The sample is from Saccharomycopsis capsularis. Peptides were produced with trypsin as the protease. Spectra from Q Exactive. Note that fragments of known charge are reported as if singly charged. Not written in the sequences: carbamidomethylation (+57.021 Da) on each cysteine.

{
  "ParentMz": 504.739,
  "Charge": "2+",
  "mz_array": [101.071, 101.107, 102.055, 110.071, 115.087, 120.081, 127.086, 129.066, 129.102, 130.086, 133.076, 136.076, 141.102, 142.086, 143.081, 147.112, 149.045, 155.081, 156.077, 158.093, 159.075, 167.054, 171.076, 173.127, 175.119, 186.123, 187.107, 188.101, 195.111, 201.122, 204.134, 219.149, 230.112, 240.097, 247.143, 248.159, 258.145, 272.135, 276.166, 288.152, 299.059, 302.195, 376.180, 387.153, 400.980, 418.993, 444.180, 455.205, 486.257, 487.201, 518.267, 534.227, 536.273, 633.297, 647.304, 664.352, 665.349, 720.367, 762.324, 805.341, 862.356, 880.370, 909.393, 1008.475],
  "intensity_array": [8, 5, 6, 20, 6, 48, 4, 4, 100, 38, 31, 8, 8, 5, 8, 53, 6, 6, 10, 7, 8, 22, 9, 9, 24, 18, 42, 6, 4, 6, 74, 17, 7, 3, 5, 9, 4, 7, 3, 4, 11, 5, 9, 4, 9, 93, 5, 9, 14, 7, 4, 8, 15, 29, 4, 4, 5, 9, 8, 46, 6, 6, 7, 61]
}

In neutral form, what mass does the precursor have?
First m/z − 1.00728, then × 2: 1007.463 Da.

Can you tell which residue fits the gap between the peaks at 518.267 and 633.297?
The match is asparagine (N) with deamidation: gap 115.030, residue mass 115.027.

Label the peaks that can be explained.
y1 +K 147.11; y2 +G 204.13; y4 +GD 376.18; y6 +RN[Deamidated] 647.30; y7 +D 762.32; y8 +F 909.39; y8^2 455.21; b2 +VF 247.14; b4 +DR 518.27; b5 +N[Deamidated] 633.30; b7 +GD 805.34; b8 +G 862.36; y1-H2O 129.10; y1-NH3 130.09; y2-H2O 186.12; y2-NH3 187.11; a2 219.15; internal DRN[Deamidated]G 444.18; internal FDRN[Deamidated] 534.23; imm. K 101.11; imm. F 120.08

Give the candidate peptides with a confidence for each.
VFDRN[Deamidated]GDGK
Chance of being right: 99%

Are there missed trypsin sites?
After R4; 1 in total.

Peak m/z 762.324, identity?
The signal at m/z 762.324 is annotated y7: the last 7 residues (DRNGDGK), charge 1+.

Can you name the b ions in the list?
b2, b4, b5, b7 and b8.